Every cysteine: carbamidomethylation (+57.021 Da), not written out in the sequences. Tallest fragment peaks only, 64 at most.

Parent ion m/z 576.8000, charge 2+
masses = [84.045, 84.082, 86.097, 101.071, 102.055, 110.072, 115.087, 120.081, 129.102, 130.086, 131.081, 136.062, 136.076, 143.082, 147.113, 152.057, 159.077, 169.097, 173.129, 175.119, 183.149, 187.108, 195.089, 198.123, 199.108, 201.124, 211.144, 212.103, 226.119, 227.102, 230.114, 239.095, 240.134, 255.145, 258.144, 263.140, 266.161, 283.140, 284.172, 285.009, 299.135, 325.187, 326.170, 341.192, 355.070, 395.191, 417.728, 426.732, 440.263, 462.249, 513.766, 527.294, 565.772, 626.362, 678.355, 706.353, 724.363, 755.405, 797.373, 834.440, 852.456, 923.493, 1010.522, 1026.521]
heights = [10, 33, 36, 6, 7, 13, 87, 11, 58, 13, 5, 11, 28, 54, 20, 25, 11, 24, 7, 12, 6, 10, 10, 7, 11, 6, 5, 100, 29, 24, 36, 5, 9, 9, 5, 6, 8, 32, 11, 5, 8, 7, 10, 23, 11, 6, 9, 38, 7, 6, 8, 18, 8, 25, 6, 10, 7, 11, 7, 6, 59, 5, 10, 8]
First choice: [Carbamyl]-VSAPEVSVGHK - 90%
Modified residues: carbamylation on the N-terminus | Calculated monoisotopic mass: 1151.5935 Da | Mass error: -7.0 ppm | Cleavages seen: 10 of 10 | Source protein: Neuroblast differentiation-associated protein AHNAK (AHNAK, Q09666) | Position in protein: 331-341 | Protein's organism: Homo sapiens
Peaks accounted for: 84.05 = imm. E-H2O, 84.08 = imm. K-NH3, 102.06 = imm. E, 110.07 = imm. H, 115.09 = a1, 129.10 = y1-H2O, 130.09 = y1-NH3, 131.08 = internal SA-CO, 143.08 = b1, 147.11 = y1, 159.08 = internal SA, 169.10 = internal AP, 187.11 = internal VS, 195.09 = internal GH, 199.11 = internal PE-CO, 212.10 = b2-H2O, 227.10 = internal PE, 230.11 = b2, 255.15 = y5-H2O++, 266.16 = y2-H2O, 283.14 = b3-H2O, 284.17 = y2, 326.17 = internal PEV, 341.19 = y3, 417.73 = y8-H2O++, 426.73 = y8++, 440.26 = y4, 462.25 = y9++, 527.29 = y5, 626.36 = y6, 755.41 = y7, 834.44 = y8-H2O, 852.46 = y8, 923.49 = y9, 1010.52 = y10

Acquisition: Taxonomy: Homo sapiens. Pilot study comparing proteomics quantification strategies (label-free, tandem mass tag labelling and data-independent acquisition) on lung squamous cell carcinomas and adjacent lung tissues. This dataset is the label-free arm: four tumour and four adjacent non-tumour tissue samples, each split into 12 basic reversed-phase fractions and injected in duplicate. Sample details: material: lung tissue; clinical group: adjacent non-tumor lung; method: label-free LC-MS/MS, Q Exactive, basic reversed-phase fractionation; fraction: bRPLC fraction 05. The sample was digested using trypsin. These are HCD spectra.